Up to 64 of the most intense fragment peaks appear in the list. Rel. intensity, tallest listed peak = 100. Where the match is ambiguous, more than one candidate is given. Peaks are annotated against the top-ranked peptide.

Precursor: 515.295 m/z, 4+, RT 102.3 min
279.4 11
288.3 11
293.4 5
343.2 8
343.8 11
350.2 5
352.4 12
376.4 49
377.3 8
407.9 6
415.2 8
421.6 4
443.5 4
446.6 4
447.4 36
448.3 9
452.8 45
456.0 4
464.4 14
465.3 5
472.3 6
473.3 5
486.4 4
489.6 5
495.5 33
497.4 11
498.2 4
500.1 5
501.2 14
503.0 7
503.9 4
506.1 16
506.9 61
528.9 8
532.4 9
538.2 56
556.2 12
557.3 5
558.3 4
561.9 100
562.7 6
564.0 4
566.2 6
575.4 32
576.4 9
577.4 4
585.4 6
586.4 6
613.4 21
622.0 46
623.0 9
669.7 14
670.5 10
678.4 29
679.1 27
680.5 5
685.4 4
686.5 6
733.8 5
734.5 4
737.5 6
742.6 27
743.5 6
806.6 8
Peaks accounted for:
- y1 +K(tmt), 376.4
- y2 +A, 447.4
- y3 +Q, 575.4
- y3++, 288.3
- y4++ +Q, 352.4
- y10++, 680.5
- y11++ +N, 737.5
- b2 +NK(tmt), 472.3
- b3 +L, 585.4
- b6++ +NDL, 464.4
- b9++ +EDA, 622.0
- b10++ +L, 678.4
- b11++ +Q, 742.6
- b12++ +Q, 806.6
- y1 iso1, 377.3
- y2 iso1, 448.3
- y3 iso1, 576.4
Suggested sequence: NK(tmt)LNDLEDALQQAK(tmt) (0.99)
Mods: a TMT 6/10/11-plex tag on K2 and a TMT 6/10/11-plex tag on K14; Explained intensity: 34%; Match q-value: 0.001; From protein: Keratin, type II cytoskeletal 1 (KRT1, P04264); Measured neutral mass: 2057.151 Da

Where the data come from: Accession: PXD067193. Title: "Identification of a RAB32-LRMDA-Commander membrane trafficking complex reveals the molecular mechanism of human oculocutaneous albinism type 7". Sample organism: Homo sapiens. Conditions of this sample: material: GFP-trap pulldown from cultured cells; treatment: GFP-trap pull-down; method: TMT 10plex, high-pH fractionated, SPS-MS3, Proteome Discoverer result file. The sample was digested using trypsin. Ion dissociation was performed by CID. MS2 resolution: low (0.5 m/z tolerance).